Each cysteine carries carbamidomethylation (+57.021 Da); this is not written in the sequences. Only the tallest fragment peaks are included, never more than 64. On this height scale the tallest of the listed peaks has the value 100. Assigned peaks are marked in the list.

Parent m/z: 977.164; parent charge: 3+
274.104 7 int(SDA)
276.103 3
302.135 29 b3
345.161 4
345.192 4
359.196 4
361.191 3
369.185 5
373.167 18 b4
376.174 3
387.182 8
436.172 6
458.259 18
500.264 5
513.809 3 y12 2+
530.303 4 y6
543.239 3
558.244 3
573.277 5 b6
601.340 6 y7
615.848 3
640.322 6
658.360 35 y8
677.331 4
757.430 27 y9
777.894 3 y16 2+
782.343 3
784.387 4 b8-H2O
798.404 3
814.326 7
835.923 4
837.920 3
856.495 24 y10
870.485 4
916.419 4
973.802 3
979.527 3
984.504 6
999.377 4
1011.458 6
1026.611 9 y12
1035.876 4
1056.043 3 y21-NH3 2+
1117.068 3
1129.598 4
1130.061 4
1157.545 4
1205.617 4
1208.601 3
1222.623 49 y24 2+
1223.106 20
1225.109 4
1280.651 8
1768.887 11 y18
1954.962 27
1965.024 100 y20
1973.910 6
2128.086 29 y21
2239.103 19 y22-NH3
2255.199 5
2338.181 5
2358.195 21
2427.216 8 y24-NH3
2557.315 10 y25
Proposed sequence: VSDAISTQYPVVDHEFDAVVVGAGGAGLR - 99%
Elemental formula: C129H201N35O43
Matched intensity: 61%
Backbone bonds with an ion: 14 of 28
Protein match: Succinate dehydrogenase [ubiquinone] flavoprotein subunit, mitochondrial (Sdha, Q8K2B3)
Position in protein: 47-75
Organism: Mus musculus

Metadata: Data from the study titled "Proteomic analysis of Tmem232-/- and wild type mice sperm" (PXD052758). The biological source of the sample is Mus musculus. Experimental condition: material: sperm from caudal epididymis; time: 8 weeks old; multiplexed genotypes: Tmem232 knockout and wild type. The digest was prepared with trypsin. Measurements were performed with timsTOF Pro as the instrument. The peak lists were processed by MaxQuant, which moves fragments of known charge to their 1+ m/z.